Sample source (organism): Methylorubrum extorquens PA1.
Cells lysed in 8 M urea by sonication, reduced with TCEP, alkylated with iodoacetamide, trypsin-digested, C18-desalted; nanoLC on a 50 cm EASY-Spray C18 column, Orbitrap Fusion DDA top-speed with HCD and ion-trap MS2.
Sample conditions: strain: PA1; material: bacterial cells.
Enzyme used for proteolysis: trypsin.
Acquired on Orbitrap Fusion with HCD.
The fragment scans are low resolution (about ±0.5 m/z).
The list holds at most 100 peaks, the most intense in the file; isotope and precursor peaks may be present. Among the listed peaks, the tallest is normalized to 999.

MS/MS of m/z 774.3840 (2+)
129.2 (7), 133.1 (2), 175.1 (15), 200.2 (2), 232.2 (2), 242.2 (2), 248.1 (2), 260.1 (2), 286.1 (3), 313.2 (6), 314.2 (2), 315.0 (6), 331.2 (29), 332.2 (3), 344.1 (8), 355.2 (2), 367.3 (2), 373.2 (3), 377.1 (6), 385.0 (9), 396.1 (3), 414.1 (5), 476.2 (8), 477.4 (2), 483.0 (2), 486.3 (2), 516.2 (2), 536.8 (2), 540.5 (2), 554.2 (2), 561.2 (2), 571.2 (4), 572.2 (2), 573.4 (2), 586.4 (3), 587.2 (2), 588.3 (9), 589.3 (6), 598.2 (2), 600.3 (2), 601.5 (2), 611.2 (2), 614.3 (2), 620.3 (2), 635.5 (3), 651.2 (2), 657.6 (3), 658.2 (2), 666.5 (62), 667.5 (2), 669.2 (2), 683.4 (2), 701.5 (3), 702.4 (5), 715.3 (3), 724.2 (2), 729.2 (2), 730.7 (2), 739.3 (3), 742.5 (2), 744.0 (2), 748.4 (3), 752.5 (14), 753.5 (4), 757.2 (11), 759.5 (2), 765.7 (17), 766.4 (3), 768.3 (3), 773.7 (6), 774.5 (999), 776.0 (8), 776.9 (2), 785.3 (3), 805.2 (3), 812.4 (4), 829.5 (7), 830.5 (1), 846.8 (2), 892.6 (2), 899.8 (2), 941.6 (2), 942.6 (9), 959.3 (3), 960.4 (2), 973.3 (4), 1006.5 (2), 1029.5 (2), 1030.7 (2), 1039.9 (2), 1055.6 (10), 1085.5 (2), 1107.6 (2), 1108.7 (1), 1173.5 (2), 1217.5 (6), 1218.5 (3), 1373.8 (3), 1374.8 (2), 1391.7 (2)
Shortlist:
- TDC(cam)VIIQSQGDRR [firm]
Modifications: carbamidomethylation on C3 | Chemical formula: C61H106N22O23S | Monoisotopic mass: 1546.7522 Da | Error: +0.8 ppm | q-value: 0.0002 | Measured neutral mass: 1546.753 Da | Order not shown by the fragments: T1-D2, Q7-D11
Assigned peaks: 666.5 = y11^2 | 331.2 = y2 | 765.7 = parent-H2O^2 | 175.1 = y1 | 1055.6 = y9-NH3 | 476.2 = b4 | 313.2 = y2-H2O | 377.1 = b3 | 1217.5 = b11 | 589.3 = b5 | 702.4 = b6 | 812.4 = b7-H2O | 571.2 = b5-H2O | 1218.5 = b11+i | 586.4 = y10^2 | 1373.8 = b12 | 486.3 = y4-NH3 | 561.2 = a5 | 477.4 = b4+i | 1085.5 = b10-NH3 | 614.3 = y5-NH3 | 572.2 = b5-H2O+i | 1374.8 = b12+i | 536.8 = y9^2